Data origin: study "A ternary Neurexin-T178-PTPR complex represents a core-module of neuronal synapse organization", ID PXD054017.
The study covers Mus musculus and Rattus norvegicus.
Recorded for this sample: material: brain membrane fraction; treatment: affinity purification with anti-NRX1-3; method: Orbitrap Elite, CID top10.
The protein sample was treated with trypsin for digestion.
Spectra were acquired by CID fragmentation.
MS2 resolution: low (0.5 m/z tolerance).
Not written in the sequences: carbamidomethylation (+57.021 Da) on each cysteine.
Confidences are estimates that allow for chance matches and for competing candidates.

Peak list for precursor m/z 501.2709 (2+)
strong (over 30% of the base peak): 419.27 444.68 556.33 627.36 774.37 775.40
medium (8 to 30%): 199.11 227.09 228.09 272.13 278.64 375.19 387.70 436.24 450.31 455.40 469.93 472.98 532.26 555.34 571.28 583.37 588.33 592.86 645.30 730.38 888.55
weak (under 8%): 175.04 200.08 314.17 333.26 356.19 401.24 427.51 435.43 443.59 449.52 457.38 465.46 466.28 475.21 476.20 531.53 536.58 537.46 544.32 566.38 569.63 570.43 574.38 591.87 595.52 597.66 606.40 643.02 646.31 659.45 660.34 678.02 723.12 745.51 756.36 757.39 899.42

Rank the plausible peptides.
INFAHFPR
Confidence in the match: secure, 99%

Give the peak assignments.
175.04: y(1) | 272.13: y(2) | 278.64: y(4)(2+) | 314.17: y(5)(2+) | 375.19: b(3) | 387.70: y(6)(2+) | 401.24: y(3)-H2O | 419.27: y(3) | 444.68: y(7)(2+) | 555.34: a(5) | 556.33: y(4) | 566.38: b(5)-NH3 | 583.37: b(5) | 627.36: y(5) | 730.38: b(6) | 774.37: y(6) | 775.40: y(6) isotope | 888.55: y(7)

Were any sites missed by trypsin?
None present.

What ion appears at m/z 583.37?
m/z 583.37, ion b(5), the first 5 residues (INFAH), charge 1+.

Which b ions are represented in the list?
b3, b5 and b6.